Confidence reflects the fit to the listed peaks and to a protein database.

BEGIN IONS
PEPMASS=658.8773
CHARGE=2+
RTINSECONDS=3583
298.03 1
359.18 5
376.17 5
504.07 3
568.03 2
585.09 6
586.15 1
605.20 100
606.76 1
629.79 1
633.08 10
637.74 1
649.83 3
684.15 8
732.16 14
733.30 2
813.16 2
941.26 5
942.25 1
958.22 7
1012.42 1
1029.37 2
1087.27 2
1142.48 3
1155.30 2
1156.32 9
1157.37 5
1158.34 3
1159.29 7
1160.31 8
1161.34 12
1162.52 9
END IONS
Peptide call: (+304.21)-AQEVPEAIR (0.99)
Modifications: a TMTpro tag on the N-terminus
Calculated mass: 1315.7421 Da
Precursor mass error: -1.5 ppm
Matched intensity: 71%
Bond coverage: 7 of 8
Observed mass: 1315.740 Da
Order not shown by the fragments: P5-E6
Fragment assignments: 359.18 (y3) | 376.17 (b1) | 504.07 (b2) | 568.03 (y5-17) | 585.09 (y5) | 586.15 (y5+i) | 605.20 (a3) | 633.08 (b3) | 649.83 (precursor-18(2+)) | 684.15 (y6) | 732.16 (b4) | 733.30 (b4+i) | 813.16 (y7) | 958.22 (b6) | 1029.37 (b7) | 1142.48 (b8)

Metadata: Sample source (organism): Bacillus phage SPO1. For digestion, trypsin was used. Measured on Orbitrap Eclipse (CID). Fragment masses are of low resolution, good to about 0.5 m/z.